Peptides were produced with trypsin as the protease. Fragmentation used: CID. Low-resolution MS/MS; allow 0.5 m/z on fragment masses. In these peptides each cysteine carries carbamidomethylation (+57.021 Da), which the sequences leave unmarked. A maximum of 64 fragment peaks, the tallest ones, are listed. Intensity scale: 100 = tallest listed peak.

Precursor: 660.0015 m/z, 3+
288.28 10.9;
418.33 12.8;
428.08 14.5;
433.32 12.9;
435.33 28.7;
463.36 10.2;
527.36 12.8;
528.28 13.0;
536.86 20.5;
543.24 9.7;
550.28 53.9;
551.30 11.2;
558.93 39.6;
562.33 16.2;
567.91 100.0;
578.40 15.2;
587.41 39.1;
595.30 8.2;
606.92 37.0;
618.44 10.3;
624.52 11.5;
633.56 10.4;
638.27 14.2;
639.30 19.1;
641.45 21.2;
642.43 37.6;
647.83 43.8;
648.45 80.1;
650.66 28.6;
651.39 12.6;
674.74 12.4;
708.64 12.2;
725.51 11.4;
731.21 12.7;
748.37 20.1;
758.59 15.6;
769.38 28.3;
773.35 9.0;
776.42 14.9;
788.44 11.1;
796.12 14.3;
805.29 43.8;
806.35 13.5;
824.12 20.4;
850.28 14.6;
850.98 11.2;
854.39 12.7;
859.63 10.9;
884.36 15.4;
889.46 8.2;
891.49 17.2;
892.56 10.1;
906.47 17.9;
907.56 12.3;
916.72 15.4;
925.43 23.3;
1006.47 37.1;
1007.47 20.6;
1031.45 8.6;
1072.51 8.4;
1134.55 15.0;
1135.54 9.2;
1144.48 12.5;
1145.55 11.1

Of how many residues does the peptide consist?
A total of 17 residues.

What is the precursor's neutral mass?
1976.983 Da; that is (m/z − 1.00728) times 3.

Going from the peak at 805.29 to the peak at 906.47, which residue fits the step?
Gap of 101.18 observed, consistent with residue mass 101.05 for threonine (T).

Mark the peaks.
433.32: y4, 562.33: y5, 748.37: y6, 805.29: y7, 906.47: y8, 527.36: y9(2+), 725.51: b6, 854.39: b7, 463.36: b8(2+), 1072.51: b9, 536.86: b9(2+), 587.41: b10(2+), 773.35: b13(2+), 824.12: b14(2+), 859.63: b15(2+), 889.46: y8-17, 595.30: b5-17, 606.92: b11-18(2+), 916.72: b16(2+) or y16-18(2+), 925.43: b8 or y16(2+), 806.35: y7 13C, 907.56: y8 13C

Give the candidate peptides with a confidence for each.
QQIELLEAFTGWETANK
Conf.: very high, 99%

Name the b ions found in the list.
b6, b7, b8, b9, b10, b13, b14 and b15.

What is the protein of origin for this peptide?
Phospholipid scramblase 2 (CGI_10008974, K1Q841), residues 46 to 62; it is shared, with other genes numbering 1.

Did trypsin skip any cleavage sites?
None were missed.